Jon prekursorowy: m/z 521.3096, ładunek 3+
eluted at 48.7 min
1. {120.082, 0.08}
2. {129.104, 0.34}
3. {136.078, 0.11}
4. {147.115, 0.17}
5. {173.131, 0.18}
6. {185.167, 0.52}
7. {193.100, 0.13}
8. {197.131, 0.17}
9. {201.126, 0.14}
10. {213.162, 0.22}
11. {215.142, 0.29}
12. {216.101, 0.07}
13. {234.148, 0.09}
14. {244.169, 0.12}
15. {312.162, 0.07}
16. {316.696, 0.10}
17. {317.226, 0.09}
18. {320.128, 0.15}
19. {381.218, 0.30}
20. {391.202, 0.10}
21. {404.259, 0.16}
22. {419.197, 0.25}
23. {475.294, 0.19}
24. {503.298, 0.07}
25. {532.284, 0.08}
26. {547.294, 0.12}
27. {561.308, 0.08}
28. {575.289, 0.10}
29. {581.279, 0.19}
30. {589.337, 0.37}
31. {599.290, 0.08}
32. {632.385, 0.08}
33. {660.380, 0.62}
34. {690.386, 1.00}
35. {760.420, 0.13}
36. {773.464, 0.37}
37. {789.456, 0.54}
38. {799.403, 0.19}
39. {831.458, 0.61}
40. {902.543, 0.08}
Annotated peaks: y1 +K = 147.115, y3 +GL = 317.226, y4 +S = 404.259, y5 +A = 475.294, y6 +N = 589.337, y7 +T = 690.386, y8 +V = 789.456, y9 +I = 902.543, b5 = 561.308, b6 +V = 660.380, b7 +I = 773.464, y1-H2O = 129.104, a6 = 632.385, internal ASG = 216.101, internal DFG = 320.128, internal KDF = 391.202, internal DFGV = 419.197, imm. F = 120.082
Sequence: LKDFGVIVTNASGLK (99%)
Modified residues: none | Formula: C71H120N18O21 | Precursor error: +12.4 ppm | Intensity explained: 54% | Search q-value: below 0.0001 | Neutral mass: 1560.907 Da | Order not fixed by the main ion series: L1-G5, G13-L14

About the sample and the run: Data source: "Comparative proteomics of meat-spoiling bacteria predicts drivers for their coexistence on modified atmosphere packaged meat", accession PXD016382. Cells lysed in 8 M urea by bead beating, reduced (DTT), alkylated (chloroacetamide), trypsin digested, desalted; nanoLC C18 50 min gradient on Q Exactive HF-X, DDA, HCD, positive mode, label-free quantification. Recorded for this sample: material: bacterial cells; medium: meat simulation medium; time: exponential growth phase. For digestion, trypsin was used. Peptides were fragmented with HCD and the spectra were recorded on Q Exactive HF-X.